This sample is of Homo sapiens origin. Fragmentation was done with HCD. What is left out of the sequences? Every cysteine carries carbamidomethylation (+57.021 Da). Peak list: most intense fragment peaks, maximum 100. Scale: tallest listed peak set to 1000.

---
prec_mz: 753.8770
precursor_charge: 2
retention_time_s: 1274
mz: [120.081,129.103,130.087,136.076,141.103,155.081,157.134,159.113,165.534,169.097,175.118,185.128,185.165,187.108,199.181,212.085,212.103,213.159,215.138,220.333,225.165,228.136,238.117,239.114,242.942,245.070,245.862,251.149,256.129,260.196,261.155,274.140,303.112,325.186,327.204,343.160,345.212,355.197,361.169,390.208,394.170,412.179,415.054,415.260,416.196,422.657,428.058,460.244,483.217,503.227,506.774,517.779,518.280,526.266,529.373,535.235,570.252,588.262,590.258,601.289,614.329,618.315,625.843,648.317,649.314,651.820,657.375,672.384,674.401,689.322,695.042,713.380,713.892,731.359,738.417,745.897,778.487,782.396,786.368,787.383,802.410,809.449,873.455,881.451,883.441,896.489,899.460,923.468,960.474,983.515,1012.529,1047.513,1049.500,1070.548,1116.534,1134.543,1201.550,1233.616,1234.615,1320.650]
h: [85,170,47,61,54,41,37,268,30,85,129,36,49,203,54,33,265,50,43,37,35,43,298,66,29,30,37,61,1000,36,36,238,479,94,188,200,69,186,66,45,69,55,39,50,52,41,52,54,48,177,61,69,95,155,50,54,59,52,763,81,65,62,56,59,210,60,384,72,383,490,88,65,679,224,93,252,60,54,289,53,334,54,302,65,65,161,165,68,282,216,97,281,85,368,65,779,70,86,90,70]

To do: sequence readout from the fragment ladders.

The precursor ion (m/z 753.8770, charge 2+) has a neutral mass of 1505.739 Da.

Start at 19.018 (water plus a proton) and follow the y series from the C-terminus:
y2 303.112: +284.094 = tentatively H + M(+15.99), order unknown
y3 416.196: +113.084 = L/I
y4 503.227: +87.031 = S
y5 590.258: +87.031 = S
y6 689.322: +99.064 = V
y7 802.410: +113.088 = L/I
y8 873.455: +71.045 = A
y9 960.474: +87.019 = S
y10 1047.513: +87.039 = S
y11 1134.543: +87.030 = S
y12 1233.616: +99.073 = V
y13 1320.650: +87.034 = S
End of the y ladder to MH+: 186.10 = tentatively W, or S + V, order unknown

b series from the N-terminal end, starting value H+ (1.007):
b2 187.108: +186.101 = tentatively S + V, order unknown
b3 274.140: +87.032 = S
b5 460.244: +186.104 = tentatively S + V, order unknown

These singly charged ions give only part of the sequence: <gap 186.101>SVSSSALVSSL<gap 284.094>. Each L may be isoleucine.

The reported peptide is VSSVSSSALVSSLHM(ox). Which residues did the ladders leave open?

VS weighs 186.100, for the gap of 186.101.
HM(ox) weighs 284.094, for the gap of 284.094.
Calculated mass 1505.740 Da; observed 1505.739 Da.

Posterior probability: 0.99
Fragment annotation: int. AL-CO (157.134) | a2 (159.113) | b2-H2O (169.097) | int. AL (185.128) | int. LV-CO (185.165) | b2 (187.108) | int. LV (213.159) | y2-CH4SO (239.114) | int. LH (251.149) | b3-H2O (256.129) | b3 (274.140) | y2 (303.112) | b4-H2O (355.197) | int. SSVS (361.169) | y3 (416.196) | b5 (460.244) | y4 (503.227) | y5 (590.258) | y13-H2O^2 (651.820) | y6 (689.322) | y7-CH4SO (738.417) | y7 (802.410) | y8-CH4SO (809.449) | y8 (873.455) | y9-CH4SO (896.489) | y9 (960.474) | y10-CH4SO (983.515) | y10 (1047.513) | y11-CH4SO (1070.548) | y11-H2O (1116.534) | y11 (1134.543) | y12 (1233.616) | y12+i (1234.615) | y13 (1320.650)